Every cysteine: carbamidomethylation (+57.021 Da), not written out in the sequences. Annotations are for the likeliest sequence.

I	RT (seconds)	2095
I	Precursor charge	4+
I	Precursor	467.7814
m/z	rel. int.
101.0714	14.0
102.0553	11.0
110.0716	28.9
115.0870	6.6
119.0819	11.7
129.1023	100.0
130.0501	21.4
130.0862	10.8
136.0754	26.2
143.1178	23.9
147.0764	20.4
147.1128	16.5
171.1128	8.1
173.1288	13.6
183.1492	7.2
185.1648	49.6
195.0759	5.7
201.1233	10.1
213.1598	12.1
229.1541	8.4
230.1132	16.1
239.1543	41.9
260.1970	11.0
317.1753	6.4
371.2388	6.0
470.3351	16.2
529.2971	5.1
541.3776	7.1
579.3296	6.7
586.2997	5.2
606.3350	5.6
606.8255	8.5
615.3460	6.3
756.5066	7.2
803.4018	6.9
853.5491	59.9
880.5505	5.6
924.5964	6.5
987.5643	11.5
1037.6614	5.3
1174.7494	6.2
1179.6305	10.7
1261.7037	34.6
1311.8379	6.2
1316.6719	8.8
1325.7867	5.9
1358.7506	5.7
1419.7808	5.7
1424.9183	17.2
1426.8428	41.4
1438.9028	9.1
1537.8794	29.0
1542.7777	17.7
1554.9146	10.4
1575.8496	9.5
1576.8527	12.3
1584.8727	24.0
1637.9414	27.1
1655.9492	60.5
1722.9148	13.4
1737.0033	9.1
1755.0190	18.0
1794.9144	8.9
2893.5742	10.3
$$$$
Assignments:
immonium Q 101.0714
y1-H2O 129.1023
y1-NH3 130.0862
y1 147.1128
a2 185.1648
b2 213.1598
y2 260.1970
y4 470.3351
y5 541.3776
y7 756.5066
y8 853.5491
y9 924.5964
y10 1037.6614
y12 1325.7867
y13 1426.8428
y14-NH3 1537.8794
y14 1554.9146
y15-H2O 1637.9414
y15 1655.9492
y16-H2O 1737.0033
y16 1755.0190
Best match: IVTQTCKIAPSKAPILK (99%)
PTMs: only the fixed ones
Chemical formula: C84H150N22O23S
Explained intensity: 49%
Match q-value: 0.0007
Protein: Kininogen-1 (Kng1, O08677)
Taxon: Mus musculus
Precursor neutral mass: 1867.096 Da

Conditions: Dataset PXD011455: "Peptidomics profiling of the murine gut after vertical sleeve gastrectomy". Species: Mus musculus. The sample: extract: 80% acetonitrile supernatant, HLB solid phase extraction, reduced and alkylated peptides. Peptides analyzed as is, no protease digest. Mass spectrometer: Q Exactive.